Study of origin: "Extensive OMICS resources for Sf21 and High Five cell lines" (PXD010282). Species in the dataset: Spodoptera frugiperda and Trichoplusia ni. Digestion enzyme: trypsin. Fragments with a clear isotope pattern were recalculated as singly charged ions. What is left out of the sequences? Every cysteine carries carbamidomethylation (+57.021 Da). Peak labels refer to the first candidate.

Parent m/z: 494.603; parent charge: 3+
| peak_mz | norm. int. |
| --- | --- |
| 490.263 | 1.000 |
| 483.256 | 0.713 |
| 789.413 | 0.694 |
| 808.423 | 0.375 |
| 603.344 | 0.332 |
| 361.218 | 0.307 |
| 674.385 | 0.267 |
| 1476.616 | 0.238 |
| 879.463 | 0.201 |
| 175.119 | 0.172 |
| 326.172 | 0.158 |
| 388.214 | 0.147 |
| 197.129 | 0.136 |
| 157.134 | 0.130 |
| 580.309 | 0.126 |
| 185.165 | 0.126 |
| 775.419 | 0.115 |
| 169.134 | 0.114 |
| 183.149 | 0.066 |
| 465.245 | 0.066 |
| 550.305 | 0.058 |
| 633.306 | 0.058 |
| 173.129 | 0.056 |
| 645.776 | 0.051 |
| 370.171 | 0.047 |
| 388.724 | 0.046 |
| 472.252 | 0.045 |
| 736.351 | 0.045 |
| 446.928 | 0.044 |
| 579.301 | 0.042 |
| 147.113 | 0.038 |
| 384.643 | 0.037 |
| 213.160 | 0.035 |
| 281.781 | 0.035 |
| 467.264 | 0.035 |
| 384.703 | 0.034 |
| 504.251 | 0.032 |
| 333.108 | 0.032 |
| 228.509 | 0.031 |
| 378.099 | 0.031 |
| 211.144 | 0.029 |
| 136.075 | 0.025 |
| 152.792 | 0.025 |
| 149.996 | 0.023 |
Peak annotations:
y1: 175.119
a2: 183.149
b2: 211.144
internal PLD: 326.172
y3: 361.218
internal PGSQ: 370.171
b5-H2O: 465.245
y4-H2O: 472.252
b5: 483.256
y4: 490.263
b6: 580.309
y5: 603.344
y6: 674.385
y7: 789.413
b8: 808.423
b9: 879.463
Peptide matches:
1. LPGSQPLDAIESVR [very high, 98%]
Chemical formula: C64H108N18O22; Intensity explained: 72%; Backbone bonds with an ion: 9 of 13; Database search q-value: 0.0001; Precursor neutral mass: 1480.787 Da; Order not fixed by the main ion series: L1-P2, G3-Q5, S12-V13